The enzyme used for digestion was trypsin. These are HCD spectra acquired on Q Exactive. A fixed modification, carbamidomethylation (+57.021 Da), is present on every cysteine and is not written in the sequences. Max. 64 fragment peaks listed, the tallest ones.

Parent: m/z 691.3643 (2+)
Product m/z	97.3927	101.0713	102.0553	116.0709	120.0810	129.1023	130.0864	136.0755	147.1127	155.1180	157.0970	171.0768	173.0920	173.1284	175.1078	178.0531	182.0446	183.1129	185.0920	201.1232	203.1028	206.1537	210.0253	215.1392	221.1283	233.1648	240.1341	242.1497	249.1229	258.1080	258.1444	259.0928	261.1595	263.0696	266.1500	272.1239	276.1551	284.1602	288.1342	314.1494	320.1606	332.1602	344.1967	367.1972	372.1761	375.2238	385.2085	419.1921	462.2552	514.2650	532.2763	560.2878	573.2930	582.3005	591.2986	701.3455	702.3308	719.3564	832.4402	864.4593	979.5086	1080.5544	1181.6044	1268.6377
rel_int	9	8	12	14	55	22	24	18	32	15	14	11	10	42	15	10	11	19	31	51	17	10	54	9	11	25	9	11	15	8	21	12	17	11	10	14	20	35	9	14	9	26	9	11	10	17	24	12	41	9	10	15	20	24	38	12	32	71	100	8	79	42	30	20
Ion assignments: immonium Q = 101.07, immonium E = 102.06, immonium F = 120.08, y1-18 = 129.10, y1-17 = 130.09, y1 = 147.11, a2 = 173.13, internal TT-28 = 175.11, b2-18 = 183.11, internal TT-18 = 185.09, b2 = 201.12, internal TT = 203.10, internal TF-28 = 221.13, internal FI-28 = 233.16, internal IQ = 242.15, internal TF = 249.12, internal QE = 258.11, y2-18 = 258.14, internal FI = 261.16, y2 = 276.16, b3-18 = 284.16, y3 = 375.22, b4-18 = 385.21, y4 = 462.26, b5-18 = 532.28, y5-18 = 573.29, y10-18^2 = 582.30, y5 = 591.30, y6-18 = 701.35, y6-17 = 702.33, y6 = 719.36, y7 = 832.44, y8 = 979.51, y9 = 1080.55, y10 = 1181.60, y11 = 1268.64
Proposed sequence: LSTTFIQESVEK (99%)
Modified residues: none
Calculated monoisotopic mass: 1380.7137 Da
Mass error: +0.3 ppm
Explained intensity: 74%
Cleavages seen: 11 of 11
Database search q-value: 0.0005
Precursor neutral mass: 1380.714 Da
Termini: one end was not made by the enzyme
Residues the ladder does not order: none